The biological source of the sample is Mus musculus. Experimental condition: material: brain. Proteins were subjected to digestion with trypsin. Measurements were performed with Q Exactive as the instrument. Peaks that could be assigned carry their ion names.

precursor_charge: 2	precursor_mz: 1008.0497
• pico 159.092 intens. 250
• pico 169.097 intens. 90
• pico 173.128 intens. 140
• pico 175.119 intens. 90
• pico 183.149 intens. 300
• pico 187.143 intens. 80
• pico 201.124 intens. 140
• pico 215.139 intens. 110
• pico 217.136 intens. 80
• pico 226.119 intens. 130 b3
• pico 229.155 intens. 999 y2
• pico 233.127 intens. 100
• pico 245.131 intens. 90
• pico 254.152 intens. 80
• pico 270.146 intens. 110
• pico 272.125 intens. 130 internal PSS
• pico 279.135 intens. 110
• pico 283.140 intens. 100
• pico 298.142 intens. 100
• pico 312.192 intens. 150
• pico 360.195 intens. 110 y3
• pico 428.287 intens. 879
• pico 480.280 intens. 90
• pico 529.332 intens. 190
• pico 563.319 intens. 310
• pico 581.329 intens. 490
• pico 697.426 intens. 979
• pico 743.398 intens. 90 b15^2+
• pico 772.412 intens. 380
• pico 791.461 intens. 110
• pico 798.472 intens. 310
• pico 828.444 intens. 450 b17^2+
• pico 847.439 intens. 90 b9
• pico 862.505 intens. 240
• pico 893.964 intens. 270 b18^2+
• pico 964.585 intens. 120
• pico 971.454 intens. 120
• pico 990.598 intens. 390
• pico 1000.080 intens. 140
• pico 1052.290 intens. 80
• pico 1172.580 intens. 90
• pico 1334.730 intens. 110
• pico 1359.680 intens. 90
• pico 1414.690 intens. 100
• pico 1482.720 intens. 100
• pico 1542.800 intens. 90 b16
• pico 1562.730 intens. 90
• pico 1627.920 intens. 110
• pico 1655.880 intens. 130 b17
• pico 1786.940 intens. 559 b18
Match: GAPRPPPSSPPLSIMGLMPL
How sure: medium, 75%
Neutral mass: 2014.085 Da